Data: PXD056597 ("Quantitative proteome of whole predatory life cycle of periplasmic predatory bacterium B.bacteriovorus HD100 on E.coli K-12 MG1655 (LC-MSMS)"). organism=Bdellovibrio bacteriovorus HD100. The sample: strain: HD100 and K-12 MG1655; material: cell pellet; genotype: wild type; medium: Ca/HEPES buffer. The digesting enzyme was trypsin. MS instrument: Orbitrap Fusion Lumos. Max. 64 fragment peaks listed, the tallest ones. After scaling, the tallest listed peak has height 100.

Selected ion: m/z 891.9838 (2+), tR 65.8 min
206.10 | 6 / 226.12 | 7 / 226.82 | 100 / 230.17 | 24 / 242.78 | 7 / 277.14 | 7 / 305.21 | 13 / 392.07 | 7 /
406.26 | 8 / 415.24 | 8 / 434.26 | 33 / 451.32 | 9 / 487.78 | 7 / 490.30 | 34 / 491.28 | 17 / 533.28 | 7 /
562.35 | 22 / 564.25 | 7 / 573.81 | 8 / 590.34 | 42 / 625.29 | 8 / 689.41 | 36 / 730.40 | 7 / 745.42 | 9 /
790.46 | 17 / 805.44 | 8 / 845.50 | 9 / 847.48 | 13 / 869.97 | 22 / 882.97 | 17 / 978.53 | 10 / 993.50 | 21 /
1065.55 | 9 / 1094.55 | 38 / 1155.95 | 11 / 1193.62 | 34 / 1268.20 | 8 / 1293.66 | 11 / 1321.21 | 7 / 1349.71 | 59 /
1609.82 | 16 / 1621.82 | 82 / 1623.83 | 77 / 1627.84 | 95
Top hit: (tmtpro)-EGVVTGMSVETTLR
Posterior probability: 99%
Chemical formula: C69[13C]7H132N18[15N]2O26S | Precursor error: +0.7 ppm | Bonds covered: 9 of 13 | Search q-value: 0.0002
Ion assignments: intact tag at 305.21, a1 at 406.26, b1 at 434.26, y4 at 490.30, b2 at 491.28, a3 at 562.35, b3 at 590.34, b4 at 689.41, b5 at 790.46, y7 at 805.44, b6 at 847.48, p-H2O²⁺ at 882.97, b7 at 978.53, y9 at 993.50, b8 at 1065.55, y10 at 1094.55, y11 at 1193.62, b10 at 1293.66, y13 at 1349.71